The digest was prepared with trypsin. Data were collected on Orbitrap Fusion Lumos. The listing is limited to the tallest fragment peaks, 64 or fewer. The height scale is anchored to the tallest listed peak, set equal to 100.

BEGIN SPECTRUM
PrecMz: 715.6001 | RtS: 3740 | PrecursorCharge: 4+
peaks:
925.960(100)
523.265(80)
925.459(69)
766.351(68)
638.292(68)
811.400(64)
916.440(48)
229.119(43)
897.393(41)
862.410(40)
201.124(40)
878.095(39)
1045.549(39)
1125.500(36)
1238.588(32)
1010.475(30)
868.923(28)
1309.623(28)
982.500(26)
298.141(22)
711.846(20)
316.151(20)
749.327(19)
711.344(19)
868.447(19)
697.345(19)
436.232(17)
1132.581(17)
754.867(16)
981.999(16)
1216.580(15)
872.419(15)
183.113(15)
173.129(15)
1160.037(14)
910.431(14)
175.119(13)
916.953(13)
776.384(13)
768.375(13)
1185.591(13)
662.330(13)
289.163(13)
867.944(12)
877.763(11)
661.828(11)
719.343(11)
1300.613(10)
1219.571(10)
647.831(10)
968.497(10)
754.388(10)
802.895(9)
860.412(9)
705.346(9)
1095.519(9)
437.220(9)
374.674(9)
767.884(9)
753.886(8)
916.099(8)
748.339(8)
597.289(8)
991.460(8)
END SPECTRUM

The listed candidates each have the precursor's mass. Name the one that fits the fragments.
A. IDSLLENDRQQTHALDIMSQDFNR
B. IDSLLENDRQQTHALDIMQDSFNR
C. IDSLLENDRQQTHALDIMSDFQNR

B
The counts of b and y ions that match are 17 for A, 19 for B and 16 for C.

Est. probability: 99%
Fragment matches:
b16++ isotope	925.960
y4	523.265
b16++	925.459
y6	766.351
y5	638.292
b14++	811.400
b2	229.119
y7	897.393
a2	201.124
y9	1125.500
y10	1238.588
y8	1010.475
y11	1309.623
b17++ isotope	982.500
b3-H2O	298.141
b3	316.151
y6-NH3	749.327
parent-NH3++++	711.344
b15++ isotope	868.447
y3	436.232
b17++	981.999
y1	175.119
b16-NH3++	916.953
b7-NH3	768.375
y2	289.163
b15++	867.944
y22+++	877.763
b11-H2O++	647.831
b14-NH3++	802.895
y6-H2O++	374.674
y23+++	916.099
y6-H2O	748.339